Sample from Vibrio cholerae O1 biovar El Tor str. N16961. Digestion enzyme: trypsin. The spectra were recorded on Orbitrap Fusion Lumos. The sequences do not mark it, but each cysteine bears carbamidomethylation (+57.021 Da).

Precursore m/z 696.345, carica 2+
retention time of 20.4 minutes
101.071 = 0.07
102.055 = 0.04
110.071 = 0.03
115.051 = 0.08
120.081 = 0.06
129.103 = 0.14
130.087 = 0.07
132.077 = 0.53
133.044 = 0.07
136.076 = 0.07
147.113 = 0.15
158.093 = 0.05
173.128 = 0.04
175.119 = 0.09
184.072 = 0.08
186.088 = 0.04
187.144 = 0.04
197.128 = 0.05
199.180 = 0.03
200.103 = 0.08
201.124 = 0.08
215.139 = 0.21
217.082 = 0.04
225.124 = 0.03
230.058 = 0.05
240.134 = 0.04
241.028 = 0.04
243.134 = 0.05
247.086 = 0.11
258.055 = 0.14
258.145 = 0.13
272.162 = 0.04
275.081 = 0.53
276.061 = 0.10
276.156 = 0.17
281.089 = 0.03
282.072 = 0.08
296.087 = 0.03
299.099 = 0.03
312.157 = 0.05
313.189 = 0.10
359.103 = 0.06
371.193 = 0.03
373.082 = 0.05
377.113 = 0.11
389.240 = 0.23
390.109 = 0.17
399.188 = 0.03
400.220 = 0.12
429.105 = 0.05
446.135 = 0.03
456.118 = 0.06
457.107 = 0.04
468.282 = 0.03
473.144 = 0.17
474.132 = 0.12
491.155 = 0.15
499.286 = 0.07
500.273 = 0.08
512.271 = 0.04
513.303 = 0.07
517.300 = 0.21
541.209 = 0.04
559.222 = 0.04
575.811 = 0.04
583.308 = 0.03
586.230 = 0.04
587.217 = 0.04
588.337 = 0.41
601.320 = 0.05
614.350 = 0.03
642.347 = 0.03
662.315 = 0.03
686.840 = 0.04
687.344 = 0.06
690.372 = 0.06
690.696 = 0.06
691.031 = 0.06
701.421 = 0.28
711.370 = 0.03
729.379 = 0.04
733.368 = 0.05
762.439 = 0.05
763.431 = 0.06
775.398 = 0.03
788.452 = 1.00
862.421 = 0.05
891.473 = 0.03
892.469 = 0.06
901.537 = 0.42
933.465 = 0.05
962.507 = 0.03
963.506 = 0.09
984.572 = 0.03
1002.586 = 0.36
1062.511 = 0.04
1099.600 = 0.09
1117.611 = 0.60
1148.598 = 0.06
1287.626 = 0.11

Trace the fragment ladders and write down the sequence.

Precursor neutral mass is 1390.675 Da (m/z 696.345, charge state 2+).

y-ion ladder, read starting at the C-terminus, from H2O plus a proton (19.018):
y1 147.113: +128.095 = K
y2 276.156: +129.043 = E
y3 389.240: +113.084 = L/I
y4 517.300: +128.060 = Q
y5 588.337: +71.037 = A
y6 701.421: +113.084 = L/I
y7 788.452: +87.031 = S
y8 901.537: +113.085 = L/I
y9 1002.586: +101.049 = T
y10 1117.611: +115.025 = D
Spacing between the final y ion and MH+: 274.07 = a gap that could be C(+57.02) + N

We read the b series from the N-terminus, starting from a proton (1.007):
b2 275.081: +274.074 = a gap that could be C(+57.02) + N
b3 390.109: +115.028 = D
b4 491.155: +101.046 = T

Together the steps give {274.074}DTLSLAQLEK, with each open stretch written as its mass. Read L as L or I.

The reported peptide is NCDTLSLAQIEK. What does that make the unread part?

Gap 274.074 -> NC[Carbamidomethyl] (274.074)
The whole peptide comes to 1390.676 Da, against 1390.675 measured.

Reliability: near certain
Peak identities: 788.452 y7; 1117.611 y10; 275.081 b2; 901.537 y8; 588.337 y5; 1002.586 y9; 701.421 y6; 389.240 y3; 215.139 int TL; 517.300 y4; 390.109 b3; 276.156 y2; 473.144 b4-H2O; 147.113 y1; 491.155 b4; 129.103 y1-H2O; 258.055 b2-NH3; 258.145 y2-H2O; 400.220 int SLAQ; 474.132 b4-NH3; 247.086 a2; 377.113 int CDT; 313.189 int LAQ; 1099.600 y10-H2O; 500.273 y4-NH3; 201.124 int LS; 200.103 int AQ; 133.044 immonium C(cam); 101.071 immonium Q; 130.087 y1-NH3; 499.286 y4-H2O; 359.103 int CDT-H2O; 687.344 prec-H2O²⁺; 197.128 int TL-H2O; 373.082 b3-NH3; 243.134 int IE; 173.128 int LS-CO; 217.082 int DT; 102.055 immonium E; 586.230 b5-H2O; 187.144 int TL-CO; 272.162 int SLA; 587.217 b5-NH3; 371.193 int QIE; 225.124 int IE-H2O; 984.572 y9-H2O
Probably mixed in: QSLEASLAETEGR, 2+, precursor 695.84. Ions: 175.119 y1; 662.315 y6; 729.379 b7; 775.398 y7; 933.465 y9; 1062.511 y10